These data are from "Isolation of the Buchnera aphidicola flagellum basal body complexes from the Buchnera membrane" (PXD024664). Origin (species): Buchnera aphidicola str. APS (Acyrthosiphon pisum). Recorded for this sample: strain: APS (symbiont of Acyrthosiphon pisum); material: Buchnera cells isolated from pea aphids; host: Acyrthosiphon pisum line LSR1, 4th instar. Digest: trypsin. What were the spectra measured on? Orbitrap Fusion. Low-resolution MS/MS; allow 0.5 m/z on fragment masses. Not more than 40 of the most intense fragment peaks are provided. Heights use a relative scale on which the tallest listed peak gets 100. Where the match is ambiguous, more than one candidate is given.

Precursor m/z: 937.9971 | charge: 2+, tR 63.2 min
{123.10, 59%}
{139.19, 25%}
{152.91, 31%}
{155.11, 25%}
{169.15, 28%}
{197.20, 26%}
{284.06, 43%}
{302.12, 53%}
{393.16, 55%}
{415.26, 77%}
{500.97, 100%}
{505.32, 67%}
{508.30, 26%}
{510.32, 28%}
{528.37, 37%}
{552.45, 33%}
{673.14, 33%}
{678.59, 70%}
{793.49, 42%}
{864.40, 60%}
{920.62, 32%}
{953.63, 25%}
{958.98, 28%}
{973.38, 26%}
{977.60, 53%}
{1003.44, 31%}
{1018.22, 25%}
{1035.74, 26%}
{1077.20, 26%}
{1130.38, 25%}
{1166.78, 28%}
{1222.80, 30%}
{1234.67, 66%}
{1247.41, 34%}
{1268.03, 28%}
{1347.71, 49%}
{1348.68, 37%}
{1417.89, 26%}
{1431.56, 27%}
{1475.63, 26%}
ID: DSVLIIEQLADAVDARF - 99%
PTMs: none | Calculated mass: 1873.9785 Da | Matched intensity: 42% | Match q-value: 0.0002 | Protein match: Phospho-2-dehydro-3-deoxyheptonate aldolase, Trp-sensitive (aroH, P57224) | Stretches of unproven order: D1-V3, E7-Q8, A12-V13, A15-F17
Annotation: 415.26: b4 | 678.59: y6 | 1234.67: y11 | 864.40: y8 | 393.16: y3 | 977.60: y9 | 302.12: b3 | 1347.71: y12 | 793.49: y7 | 1348.68: y12 isotope | 528.37: b5 | 510.32: b5-H2O | 508.30: y4